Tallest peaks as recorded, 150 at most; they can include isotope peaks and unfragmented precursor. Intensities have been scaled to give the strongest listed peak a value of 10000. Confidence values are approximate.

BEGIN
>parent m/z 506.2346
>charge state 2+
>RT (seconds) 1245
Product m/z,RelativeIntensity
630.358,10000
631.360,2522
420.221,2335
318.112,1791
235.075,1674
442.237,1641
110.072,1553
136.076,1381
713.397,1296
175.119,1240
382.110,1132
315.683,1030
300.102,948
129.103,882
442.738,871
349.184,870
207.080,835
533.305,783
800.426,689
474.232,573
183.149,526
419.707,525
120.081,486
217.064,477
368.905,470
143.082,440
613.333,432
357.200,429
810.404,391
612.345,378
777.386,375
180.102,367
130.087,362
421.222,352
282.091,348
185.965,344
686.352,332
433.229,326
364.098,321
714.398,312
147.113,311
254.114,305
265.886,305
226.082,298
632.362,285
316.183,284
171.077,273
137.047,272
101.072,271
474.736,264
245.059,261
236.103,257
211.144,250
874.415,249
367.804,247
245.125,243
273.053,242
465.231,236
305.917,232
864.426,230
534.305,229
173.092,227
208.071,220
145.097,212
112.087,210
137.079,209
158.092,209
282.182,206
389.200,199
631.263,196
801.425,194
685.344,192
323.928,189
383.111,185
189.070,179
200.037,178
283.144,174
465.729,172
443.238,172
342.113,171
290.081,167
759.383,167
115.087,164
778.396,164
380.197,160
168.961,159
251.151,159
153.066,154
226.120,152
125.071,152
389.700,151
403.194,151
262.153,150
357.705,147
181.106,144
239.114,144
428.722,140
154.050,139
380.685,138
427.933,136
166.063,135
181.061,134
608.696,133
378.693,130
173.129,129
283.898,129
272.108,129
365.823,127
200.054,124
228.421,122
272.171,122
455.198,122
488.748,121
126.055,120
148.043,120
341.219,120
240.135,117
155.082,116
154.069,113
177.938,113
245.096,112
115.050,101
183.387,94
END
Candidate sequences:
#1 M(ox)SM(ox)PIASSR 99%
Molecular formula: C39H70N12O15S2; Error: +2.1 ppm; Bonds covered: 8 of 8; Protein: ATP-dependent RNA helicase DHX33 (DHX33, Q9H6R0); Observed mass: 1010.455 Da; Order not fixed by the main ion series: none
Labelled peaks:
* 630.358 = y6
* 631.360 = y6 M+1
* 420.221 = y4
* 318.112 = b3-CH4SO
* 235.075 = b2
* 713.397 = y7-CH4SO
* 175.119 = y1
* 382.110 = b3
* 315.683 = y6++
* 349.184 = y3
* 207.080 = a2
* 533.305 = y5
* 800.426 = y8-CH4SO
* 474.232 = parent-CH4SO++
* 183.149 = int PI-CO
* 217.064 = b2-H2O
* 613.333 = y6-NH3
* 357.200 = y7-CH4SO++
* 612.345 = y6-H2O
* 777.386 = y7
* 421.222 = y4 M+1
* 364.098 = b3-H2O
* 714.398 = y7-CH4SO M+1
* 632.362 = y6 M+2
* 316.183 = y6++ M+1
* 171.077 = b2-CH4SO
* 474.736 = parent-CH4SO++ M+1
* 211.144 = int PI
* 245.125 = y2-NH3
* 864.426 = y8
* 534.305 = y5 M+1
* 112.087 = immonium R-NH3
* 158.092 = y1-NH3
* 282.182 = int PIA
* 389.200 = y7++
* 801.425 = y8-CH4SO M+1
* 383.111 = b3 M+1
* 759.383 = y7-H2O
* 380.197 = y7-H2O++
* 389.700 = y7++ M+1
* 403.194 = y4-NH3
* 262.153 = y2
* 357.705 = y7-CH4SO++ M+1
* 380.685 = y7-NH3++
* 245.096 = int M(ox)P

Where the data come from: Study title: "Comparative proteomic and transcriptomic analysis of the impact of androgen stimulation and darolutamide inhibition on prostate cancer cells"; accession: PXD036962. This sample is of Homo sapiens origin. Sample details: strain: VCaP; material: prostate cancer cell line. Cleaved with trypsin. Fragmentation by HCD; spectra measured on Q Exactive Plus.